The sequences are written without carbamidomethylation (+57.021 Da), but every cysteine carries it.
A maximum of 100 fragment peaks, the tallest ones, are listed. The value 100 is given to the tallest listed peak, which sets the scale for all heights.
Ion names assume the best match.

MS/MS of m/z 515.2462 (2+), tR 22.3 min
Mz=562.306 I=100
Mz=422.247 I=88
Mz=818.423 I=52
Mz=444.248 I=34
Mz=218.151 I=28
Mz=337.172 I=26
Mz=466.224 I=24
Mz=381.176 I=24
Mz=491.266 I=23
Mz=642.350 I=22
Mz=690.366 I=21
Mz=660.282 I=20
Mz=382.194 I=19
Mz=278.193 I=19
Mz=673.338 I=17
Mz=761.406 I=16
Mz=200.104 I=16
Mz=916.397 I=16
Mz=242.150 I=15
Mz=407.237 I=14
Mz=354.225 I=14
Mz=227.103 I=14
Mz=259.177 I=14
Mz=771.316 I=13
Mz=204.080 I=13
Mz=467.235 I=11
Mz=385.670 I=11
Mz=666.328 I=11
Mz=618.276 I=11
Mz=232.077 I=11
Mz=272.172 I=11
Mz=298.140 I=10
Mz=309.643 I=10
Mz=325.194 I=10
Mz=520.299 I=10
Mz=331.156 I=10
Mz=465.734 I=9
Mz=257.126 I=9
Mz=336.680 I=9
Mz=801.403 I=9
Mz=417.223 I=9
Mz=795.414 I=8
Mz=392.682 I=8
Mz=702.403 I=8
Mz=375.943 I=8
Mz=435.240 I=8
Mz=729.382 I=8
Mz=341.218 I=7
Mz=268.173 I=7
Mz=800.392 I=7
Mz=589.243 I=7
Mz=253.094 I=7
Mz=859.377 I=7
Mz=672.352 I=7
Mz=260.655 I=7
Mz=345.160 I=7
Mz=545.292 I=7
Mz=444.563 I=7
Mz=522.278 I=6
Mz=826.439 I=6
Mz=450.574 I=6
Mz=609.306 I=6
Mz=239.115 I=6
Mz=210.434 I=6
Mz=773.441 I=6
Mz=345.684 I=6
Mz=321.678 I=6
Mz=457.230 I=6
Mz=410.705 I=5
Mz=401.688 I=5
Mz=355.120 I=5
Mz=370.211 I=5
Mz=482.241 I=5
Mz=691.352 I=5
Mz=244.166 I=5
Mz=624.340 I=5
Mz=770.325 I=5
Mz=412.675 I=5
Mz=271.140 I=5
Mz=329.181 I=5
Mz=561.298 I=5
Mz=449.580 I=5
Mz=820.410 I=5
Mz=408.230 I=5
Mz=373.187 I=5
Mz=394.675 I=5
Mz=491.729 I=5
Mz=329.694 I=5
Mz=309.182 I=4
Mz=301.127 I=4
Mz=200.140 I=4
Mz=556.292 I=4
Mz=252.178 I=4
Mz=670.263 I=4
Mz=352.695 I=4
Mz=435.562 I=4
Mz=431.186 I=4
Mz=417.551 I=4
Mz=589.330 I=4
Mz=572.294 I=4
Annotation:
y2: 268.17
y3: 325.19
y4: 422.25
y5: 589.24
y6: 660.28
y7++: 394.68
y8: 859.38
y9: 916.40
b3: 242.15
b4: 370.21
y5-H3PO4: 491.27
y6-H3PO4: 562.31
y7-H3PO4: 690.37
y7-H2O: 770.33
y7-NH3: 771.32
y7-H3PO4++: 345.68
y7-H2O++: 385.67
y8-H3PO4: 761.41
y9-H3PO4: 818.42
int(GAQ): 257.13
int(AQA): 271.14
Sequence: LGAQAS(+79.97)PGSR(+6.02) (0.99)
Modifications: phosphorylation on S6 and a heavy SILAC label on R10
Calculated mass: 1028.4748 Da
Matched intensity: 38%
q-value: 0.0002
Order taken from the database: S9-R10

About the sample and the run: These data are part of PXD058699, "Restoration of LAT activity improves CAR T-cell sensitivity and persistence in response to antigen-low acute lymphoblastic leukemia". Sample source (organism): Homo sapiens. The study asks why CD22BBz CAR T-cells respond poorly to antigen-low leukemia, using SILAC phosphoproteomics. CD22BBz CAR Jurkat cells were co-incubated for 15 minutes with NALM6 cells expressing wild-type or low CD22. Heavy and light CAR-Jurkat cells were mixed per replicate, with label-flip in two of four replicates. Sample details: strain: Jurkat (CD22BBz CAR clone) co-incubated with NALM6; material: cells; time: 15 min co-incubation; extract: phosphopeptides (TiO2 and Fe-NTA enrichment); fraction: high pH fraction 11. Peptides were generated by digestion with trypsin. MS/MS on Q Exactive HF-X, fragmentation by HCD.